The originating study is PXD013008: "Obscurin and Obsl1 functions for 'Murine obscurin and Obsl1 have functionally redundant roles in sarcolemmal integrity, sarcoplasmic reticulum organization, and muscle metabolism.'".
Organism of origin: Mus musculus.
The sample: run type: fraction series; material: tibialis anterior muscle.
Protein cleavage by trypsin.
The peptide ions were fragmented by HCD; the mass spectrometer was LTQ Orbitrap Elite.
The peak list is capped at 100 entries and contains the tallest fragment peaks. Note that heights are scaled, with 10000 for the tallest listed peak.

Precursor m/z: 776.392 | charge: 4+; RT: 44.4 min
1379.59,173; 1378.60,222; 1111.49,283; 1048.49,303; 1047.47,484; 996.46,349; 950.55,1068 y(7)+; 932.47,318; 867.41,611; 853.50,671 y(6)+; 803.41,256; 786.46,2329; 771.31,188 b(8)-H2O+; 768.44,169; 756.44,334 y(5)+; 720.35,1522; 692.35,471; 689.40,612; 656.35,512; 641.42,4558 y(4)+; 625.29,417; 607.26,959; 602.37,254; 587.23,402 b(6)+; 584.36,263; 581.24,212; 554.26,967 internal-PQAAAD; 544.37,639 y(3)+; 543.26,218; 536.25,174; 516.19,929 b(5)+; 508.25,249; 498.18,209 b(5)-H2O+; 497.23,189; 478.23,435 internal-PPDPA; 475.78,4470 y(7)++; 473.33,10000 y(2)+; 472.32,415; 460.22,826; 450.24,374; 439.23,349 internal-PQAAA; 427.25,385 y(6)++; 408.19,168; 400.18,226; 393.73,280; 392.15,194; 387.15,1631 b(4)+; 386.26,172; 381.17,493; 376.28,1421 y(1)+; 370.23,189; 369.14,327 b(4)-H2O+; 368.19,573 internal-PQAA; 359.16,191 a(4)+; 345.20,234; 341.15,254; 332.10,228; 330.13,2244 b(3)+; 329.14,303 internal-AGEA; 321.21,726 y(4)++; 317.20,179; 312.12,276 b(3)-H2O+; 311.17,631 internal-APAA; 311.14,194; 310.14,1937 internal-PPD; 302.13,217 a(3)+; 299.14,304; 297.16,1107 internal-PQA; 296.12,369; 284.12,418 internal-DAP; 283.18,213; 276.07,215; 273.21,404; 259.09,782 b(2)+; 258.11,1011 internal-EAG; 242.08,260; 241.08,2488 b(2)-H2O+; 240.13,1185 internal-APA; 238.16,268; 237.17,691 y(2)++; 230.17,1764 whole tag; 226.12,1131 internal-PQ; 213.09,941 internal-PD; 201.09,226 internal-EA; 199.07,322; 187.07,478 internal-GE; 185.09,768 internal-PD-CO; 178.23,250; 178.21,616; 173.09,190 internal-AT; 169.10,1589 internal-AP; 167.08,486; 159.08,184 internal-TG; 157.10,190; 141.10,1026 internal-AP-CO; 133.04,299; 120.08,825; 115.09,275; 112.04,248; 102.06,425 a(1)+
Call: (+42.01)-SEAGEATTGGTTLPQAAADAPAAAPPDPAPK(+229.16)
How sure: good, 90%
Modifications: acetylation on the N-terminus and a TMT 6/10/11-plex tag on K31; Elemental formula: C130[13C]4H213N34[15N]O49; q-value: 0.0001; Protein's organism: Mus musculus
Likely co-fragmented peptide: (+229.16)-DDM(+15.99)IFEDC(+57.02)GNVPSEPK(+229.16) (3+, m/z 776.37): 460.22 = b(2)+, 602.37 = y(3)+, 607.26 = b(3)+, 689.40 = y(4)+, 720.35 = b(4)+, 786.46 = y(5)+, 867.41 = b(5)+, 996.46 = b(6)+, 1111.49 = b(7)+